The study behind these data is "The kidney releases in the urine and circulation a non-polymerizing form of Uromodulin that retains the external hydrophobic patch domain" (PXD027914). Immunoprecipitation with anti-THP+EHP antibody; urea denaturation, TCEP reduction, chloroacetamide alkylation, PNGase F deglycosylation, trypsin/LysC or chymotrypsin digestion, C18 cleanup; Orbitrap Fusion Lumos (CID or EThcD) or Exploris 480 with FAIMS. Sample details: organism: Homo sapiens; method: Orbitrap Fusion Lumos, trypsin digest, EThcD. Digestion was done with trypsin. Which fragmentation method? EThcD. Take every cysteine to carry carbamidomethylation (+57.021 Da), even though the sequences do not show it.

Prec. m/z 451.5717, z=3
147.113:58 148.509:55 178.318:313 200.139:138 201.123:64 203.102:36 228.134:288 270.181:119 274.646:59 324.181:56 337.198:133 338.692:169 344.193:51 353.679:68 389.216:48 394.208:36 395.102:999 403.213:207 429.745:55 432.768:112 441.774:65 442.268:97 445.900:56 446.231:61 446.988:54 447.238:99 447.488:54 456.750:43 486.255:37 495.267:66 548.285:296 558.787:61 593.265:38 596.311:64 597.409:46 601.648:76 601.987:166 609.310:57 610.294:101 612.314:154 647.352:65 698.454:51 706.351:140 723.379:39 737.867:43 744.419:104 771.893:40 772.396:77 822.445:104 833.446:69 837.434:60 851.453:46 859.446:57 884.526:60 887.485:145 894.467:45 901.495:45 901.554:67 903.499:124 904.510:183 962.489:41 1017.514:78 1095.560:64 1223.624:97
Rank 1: YRTGDLVCIQK (confident, 99%)
Mods: only the fixed ones; Elemental formula: C58H97N17O18S; Precursor mass error: +1.1 ppm; Bond coverage: 7 of 10; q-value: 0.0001; Order not fixed by the main ion series: Y1-R2, T3-G4, C8-I9
Fragment assignments: 548.285 (y4), 403.213 (b7 2+), 612.314 (c10 2+), 706.351 (b6), 337.198 (c2), 744.419 (z6), 822.445 (c7), 610.294 (c5), 1223.624 (c10), 1017.514 (z9), 353.679 (b6 2+), 495.267 (c4), 647.352 (y5), 1095.560 (c9), 446.231 (p-NH3 3+ iso1), 274.646 (y4 2+), 147.113 (y1), 859.446 (z7), 445.900 (p-NH3 3+), 324.181 (y5 2+), 723.379 (c6), 593.265 (b5), 394.208 (b7-H2O 2+)